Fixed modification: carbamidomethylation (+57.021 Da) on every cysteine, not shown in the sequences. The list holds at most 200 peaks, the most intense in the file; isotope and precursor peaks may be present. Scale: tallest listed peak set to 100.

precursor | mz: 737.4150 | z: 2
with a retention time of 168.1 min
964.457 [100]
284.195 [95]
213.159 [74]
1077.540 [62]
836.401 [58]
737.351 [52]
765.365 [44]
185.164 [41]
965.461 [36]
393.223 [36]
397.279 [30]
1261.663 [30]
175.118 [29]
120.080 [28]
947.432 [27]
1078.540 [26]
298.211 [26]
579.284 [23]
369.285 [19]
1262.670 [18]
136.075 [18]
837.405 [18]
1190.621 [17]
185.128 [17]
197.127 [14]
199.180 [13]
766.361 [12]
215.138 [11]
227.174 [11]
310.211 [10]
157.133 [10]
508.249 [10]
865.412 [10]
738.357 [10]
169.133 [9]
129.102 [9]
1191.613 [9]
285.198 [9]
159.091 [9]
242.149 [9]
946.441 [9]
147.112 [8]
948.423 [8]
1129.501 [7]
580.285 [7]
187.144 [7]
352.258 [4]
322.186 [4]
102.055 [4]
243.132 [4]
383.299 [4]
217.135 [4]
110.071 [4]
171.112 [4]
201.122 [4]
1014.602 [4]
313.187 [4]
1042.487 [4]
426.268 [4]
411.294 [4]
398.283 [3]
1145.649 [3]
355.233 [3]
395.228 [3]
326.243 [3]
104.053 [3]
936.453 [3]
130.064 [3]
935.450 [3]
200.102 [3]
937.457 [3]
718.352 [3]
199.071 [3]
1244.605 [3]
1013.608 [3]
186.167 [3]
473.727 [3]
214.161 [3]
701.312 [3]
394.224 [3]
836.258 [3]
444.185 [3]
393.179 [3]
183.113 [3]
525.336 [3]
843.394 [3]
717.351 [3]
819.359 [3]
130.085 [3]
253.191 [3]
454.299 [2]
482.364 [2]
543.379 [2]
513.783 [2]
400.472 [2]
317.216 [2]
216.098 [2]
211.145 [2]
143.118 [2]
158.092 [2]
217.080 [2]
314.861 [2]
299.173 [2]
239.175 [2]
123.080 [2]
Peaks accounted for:
- 175.118: y1
- 322.186: y2
- 393.223: y3
- 508.249: y4
- 579.284: y5
- 765.365: y6
- 836.401: y7
- 964.457: y8
- 1077.540: y9
- 1190.621: y10
- 1261.663: y11
- 213.159: b2
- 284.195: b3
- 397.279: b4
- 158.092: y1-NH3
- 946.441: y8-H2O
- 947.432: y8-NH3
- 473.727: y8-H2O++
- 185.164: a2
- 369.285: a4
- 157.133: internal LA-CO
- 185.128: internal LA
- 199.180: internal LI-CO
- 200.102: internal QA
- 227.174: internal LI
- 242.149: internal IQ
- 298.211: internal LAL
- 313.187: internal IQA
- 355.233: internal LIQ
- 411.294: internal LALI
- 426.268: internal ALIQ
- 444.185: internal AWAD
- 120.080: Imm-F
- 159.091: Imm-W
- 186.167: a2 iso1
- 214.161: b2 iso1
- 285.198: b3 iso1
- 394.224: y3 iso1
- 398.283: b4 iso1
- 580.285: y5 iso1
- 837.405: y7 iso1
- 965.461: y8 iso1
- 1078.540: y9 iso1
- 1262.670: y11 iso1
Possible peptides:
1. VLALIQAWADAFR (0.99)
Modified residues: none; Calculated mass: 1472.8140 Da; Precursor error: +1.0 ppm; Explained intensity: 75%; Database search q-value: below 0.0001; Precursor neutral mass: 1472.815 Da

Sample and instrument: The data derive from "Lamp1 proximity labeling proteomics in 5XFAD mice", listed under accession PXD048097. The sample originates from Mus musculus. Peptides were generated by digestion with trypsin. The instrument in this experiment was Q Exactive; ions were fragmented by HCD.